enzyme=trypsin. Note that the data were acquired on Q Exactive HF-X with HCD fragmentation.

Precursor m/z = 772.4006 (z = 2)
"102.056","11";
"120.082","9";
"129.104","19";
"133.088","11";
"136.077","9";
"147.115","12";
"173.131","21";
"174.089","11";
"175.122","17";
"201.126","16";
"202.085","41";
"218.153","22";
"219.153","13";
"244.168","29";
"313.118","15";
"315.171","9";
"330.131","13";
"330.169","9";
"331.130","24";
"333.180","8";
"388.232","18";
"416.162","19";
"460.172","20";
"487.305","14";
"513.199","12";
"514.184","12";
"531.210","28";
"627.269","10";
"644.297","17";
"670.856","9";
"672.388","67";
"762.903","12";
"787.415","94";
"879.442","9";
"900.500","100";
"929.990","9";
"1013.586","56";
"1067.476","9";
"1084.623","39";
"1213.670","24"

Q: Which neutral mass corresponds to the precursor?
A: Mass (neutral) 1542.787 Da, computed as (m/z − 1.00728) × 2.

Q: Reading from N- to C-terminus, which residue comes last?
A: Arginine (R)

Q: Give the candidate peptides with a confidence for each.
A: NSEEALLDGQVNVR
Estimated confidence: firm

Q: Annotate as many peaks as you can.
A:
m/z 102.056: E immonium
m/z 174.089: a2
m/z 175.122: y1
m/z 202.085: b2
m/z 313.118: b3-H2O
m/z 330.131: internal EEA
m/z 331.130: b3
m/z 388.232: y3
m/z 460.172: b4
m/z 487.305: y4
m/z 513.199: b5-H2O
m/z 514.184: b5-NH3
m/z 531.210: b5
m/z 627.269: b6-NH3
m/z 644.297: b6
m/z 672.388: y6
m/z 787.415: y7
m/z 900.500: y8
m/z 1013.586: y9
m/z 1084.623: y10
m/z 1213.670: y11